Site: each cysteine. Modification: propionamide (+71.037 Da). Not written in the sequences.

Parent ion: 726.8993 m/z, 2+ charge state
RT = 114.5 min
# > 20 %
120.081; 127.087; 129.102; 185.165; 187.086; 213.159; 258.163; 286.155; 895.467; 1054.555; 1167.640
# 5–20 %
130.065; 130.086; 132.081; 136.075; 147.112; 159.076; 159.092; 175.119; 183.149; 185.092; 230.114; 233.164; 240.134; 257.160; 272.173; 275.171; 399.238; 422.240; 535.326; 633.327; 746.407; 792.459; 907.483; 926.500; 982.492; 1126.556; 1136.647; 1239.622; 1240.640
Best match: VWIFDKEIFQK
Match confidence: very high, 99%
Modifications: none
Calculated mass: 1451.7813 Da
Precursor error: +1.9 ppm
Cleavages seen: 8 of 10
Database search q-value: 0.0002
Precursor neutral mass: 1451.784 Da
Marked peaks:
imm. F 120.081
y1-H2O+ 129.102
y1-NH3+ 130.086
y1+ 147.112
imm. W 159.092
y2-H2O+ 257.160
a2+ 258.163
y2+ 275.171
b2+ 286.155
b3+ 399.238
y3+ 422.240
y4+ 535.326
y6+ 792.459
y7+ 907.483
y8+ 1054.555
y9+ 1167.640

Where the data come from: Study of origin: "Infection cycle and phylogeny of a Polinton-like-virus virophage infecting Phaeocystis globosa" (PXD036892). Proteins were subjected to digestion with trypsin. The fragmentation method was HCD.